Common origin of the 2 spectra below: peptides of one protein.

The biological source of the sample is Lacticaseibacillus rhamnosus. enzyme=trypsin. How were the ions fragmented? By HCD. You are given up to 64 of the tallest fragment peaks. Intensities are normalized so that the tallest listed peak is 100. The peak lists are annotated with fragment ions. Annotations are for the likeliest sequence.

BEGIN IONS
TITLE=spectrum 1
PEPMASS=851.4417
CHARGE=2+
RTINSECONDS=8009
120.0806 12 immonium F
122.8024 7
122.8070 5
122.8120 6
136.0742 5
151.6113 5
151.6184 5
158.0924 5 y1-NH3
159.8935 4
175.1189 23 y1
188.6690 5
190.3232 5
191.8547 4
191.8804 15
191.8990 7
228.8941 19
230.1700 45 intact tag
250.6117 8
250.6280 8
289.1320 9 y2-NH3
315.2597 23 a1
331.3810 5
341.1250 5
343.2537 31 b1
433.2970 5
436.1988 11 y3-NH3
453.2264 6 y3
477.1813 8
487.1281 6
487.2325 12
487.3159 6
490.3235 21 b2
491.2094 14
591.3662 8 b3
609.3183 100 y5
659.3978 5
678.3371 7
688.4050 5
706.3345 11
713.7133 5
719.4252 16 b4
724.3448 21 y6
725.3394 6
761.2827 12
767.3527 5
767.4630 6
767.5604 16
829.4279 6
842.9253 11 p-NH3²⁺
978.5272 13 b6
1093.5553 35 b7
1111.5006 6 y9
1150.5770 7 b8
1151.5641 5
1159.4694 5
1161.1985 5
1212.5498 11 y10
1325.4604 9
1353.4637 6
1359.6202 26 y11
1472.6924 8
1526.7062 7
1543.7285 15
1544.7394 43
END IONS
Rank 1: (tmt)-IFTQMQN(deam)GVFMR
P(correct): 99%

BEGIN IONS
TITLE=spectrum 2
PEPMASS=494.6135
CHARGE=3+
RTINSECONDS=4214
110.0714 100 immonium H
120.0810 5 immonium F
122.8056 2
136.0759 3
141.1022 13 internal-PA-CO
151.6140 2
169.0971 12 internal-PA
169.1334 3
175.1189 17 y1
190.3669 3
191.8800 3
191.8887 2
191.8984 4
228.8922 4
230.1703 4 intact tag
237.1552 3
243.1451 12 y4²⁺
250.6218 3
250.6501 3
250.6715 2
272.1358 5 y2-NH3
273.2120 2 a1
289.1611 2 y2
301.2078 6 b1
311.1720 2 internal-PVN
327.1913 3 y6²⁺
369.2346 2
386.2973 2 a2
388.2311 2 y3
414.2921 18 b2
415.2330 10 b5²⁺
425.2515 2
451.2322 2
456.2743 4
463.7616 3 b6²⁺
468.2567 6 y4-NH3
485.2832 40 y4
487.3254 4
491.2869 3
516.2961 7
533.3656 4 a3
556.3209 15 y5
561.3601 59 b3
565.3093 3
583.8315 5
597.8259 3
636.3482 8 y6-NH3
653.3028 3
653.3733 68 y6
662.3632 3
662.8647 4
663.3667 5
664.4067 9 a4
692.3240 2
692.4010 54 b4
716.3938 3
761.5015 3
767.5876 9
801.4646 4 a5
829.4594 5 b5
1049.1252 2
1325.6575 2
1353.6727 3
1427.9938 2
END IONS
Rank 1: (tmt)-AIFMHPAPVNR
P(correct): 99%

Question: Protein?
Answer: Aspartate carbamoyltransferase (pyrB, A0AAC9LZZ2).

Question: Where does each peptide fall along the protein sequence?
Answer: AIFMHPAPVNR (260-270), IFTQMQNGVFMR (286-297).

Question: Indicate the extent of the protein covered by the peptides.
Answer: Out of 313 residues, 23; that is 7%.